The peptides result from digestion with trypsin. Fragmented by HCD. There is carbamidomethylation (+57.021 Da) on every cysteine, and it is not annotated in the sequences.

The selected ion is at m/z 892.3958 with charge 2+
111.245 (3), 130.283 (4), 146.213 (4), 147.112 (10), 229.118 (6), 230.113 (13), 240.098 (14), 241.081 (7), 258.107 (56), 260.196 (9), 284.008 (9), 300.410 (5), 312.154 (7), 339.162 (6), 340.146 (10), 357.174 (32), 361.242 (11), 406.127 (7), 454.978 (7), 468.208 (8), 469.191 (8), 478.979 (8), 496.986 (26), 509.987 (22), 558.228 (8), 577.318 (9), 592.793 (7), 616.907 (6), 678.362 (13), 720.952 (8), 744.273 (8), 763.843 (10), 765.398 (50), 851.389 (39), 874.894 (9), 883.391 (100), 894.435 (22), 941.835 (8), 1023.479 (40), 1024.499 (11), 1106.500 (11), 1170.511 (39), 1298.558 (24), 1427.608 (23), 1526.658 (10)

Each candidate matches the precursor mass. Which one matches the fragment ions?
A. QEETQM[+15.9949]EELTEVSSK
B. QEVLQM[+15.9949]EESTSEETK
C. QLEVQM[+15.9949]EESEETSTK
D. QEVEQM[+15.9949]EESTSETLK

Answer: D
How many b and y ions does each candidate match? 3 for A, 5 for B, 1 for C and 14 for D.

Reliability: secure
Fragment matches:
- y1, 147.112
- y2, 260.196
- y3, 361.242
- y5, 577.318
- y6, 678.362
- y7, 765.398
- y8, 894.435
- y9, 1023.479
- y10, 1170.511
- y11, 1298.558
- y12, 1427.608
- y13^2, 763.843
- b2, 258.107
- b3, 357.174
- b2-H2O, 240.098
- b2-NH3, 241.081
- b3-H2O, 339.162
- b3-NH3, 340.146
- b4-H2O, 468.208
- b4-NH3, 469.191
- b6-NH3, 744.273
- a2, 230.113
- p-H2O^2, 883.391
- int. EV, 229.118
- int. M[+15.9949]EE, 406.127